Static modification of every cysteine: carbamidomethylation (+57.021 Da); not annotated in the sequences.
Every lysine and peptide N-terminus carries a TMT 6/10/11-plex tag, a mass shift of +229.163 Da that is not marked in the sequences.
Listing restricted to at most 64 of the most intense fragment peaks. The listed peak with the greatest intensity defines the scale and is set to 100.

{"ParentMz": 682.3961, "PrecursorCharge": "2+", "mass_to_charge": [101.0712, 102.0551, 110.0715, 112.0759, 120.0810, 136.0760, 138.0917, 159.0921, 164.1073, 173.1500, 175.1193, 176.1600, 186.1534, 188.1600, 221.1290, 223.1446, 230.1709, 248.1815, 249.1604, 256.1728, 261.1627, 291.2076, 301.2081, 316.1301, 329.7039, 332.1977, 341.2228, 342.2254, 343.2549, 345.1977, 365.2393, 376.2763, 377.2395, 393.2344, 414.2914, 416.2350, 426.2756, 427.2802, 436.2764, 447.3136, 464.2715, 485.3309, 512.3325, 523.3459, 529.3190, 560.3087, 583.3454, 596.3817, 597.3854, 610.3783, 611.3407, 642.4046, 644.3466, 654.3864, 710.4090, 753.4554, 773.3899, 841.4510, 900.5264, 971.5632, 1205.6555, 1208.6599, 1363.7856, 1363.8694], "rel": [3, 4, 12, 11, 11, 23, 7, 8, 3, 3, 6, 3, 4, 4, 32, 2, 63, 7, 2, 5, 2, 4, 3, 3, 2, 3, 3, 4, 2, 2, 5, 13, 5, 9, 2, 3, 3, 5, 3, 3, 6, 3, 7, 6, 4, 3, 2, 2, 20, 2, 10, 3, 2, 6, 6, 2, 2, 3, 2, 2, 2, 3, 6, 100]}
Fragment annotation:
376.2763	y1
523.3459	y2
654.3864	y3
753.4554	y4
900.5264	y5
971.5632	y6
393.2344	b1
464.2715	b2
611.3407	b3
710.4090	b4
841.4510	b5
365.2393	a1
436.2764	a2
583.3454	a3
1363.7856	prec
120.0810	Imm-F
136.0760	Imm-Y
230.1709	intact tag
Match: YAFVMFK - 99%
Monoisotopic mass: 1362.7776 Da; Matched intensity: 36%; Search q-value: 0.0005; Protein: RNA-binding protein 12B (RBM12B, Q8IXT5); Protein positions: 326-332; Organism: Homo sapiens; Order taken from the database: none

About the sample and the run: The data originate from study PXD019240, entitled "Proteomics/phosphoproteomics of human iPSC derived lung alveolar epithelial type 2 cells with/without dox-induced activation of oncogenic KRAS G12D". The sample was taken from Homo sapiens. Enzyme used for proteolysis: trypsin. Which instrument? Q Exactive HF-X. Note that fragments of known charge are reported as if singly charged.